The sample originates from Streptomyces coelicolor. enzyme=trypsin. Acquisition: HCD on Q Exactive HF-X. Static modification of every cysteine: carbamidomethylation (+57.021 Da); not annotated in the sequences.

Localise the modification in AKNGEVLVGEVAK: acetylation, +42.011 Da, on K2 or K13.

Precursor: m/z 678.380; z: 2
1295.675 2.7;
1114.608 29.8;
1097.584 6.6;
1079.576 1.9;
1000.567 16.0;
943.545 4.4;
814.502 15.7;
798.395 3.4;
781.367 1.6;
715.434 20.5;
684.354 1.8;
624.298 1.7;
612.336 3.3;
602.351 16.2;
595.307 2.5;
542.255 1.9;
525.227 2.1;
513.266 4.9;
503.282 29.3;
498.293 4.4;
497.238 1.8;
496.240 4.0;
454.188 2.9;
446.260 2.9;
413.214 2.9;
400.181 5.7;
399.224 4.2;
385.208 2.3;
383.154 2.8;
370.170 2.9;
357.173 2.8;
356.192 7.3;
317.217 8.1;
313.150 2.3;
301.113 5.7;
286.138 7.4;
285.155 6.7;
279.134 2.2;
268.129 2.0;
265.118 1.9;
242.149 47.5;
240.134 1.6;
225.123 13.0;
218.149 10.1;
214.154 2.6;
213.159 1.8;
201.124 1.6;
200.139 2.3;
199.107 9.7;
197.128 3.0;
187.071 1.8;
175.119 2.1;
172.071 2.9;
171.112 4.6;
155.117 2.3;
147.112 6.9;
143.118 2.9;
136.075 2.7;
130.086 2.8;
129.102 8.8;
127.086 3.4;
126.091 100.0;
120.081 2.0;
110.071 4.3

Placement on K2 fits b2 at 242.149, y5 at 503.282 and y11 at 1114.608; placement on K13 does not. The modification is placed on K2, which gives AK(+42.01)NGEVLVGEVAK.

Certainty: 0.99
Matched peaks: y1 = 147.112, y2 = 218.149, y3 = 317.217, y4 = 446.260, y5 = 503.282, y6 = 602.351, y7 = 715.434, y8 = 814.502, y9 = 943.545, y10 = 1000.567, y11 = 1114.608, b2 = 242.149, b3 = 356.192, b4 = 413.214, b5 = 542.255, y1-H2O = 129.102, y1-NH3 = 130.086, y2-H2O = 200.139, y2-NH3 = 201.124, y11-NH3 = 1097.584, b2-NH3 = 225.123, b5-NH3 = 525.227, b6-NH3 = 624.298, a2 = 214.154, internal VA = 171.112, internal NG = 172.071, internal GE = 187.071, internal VL = 213.159, internal GEV-H2O = 268.129, internal K(+42.01)N = 285.155, internal GEV = 286.138, internal NGE = 301.113, internal VGEV = 385.208, internal GEVL = 399.224, internal NGEV = 400.181, imm. K(ac)-NH3 = 126.091, imm. K(ac) = 143.118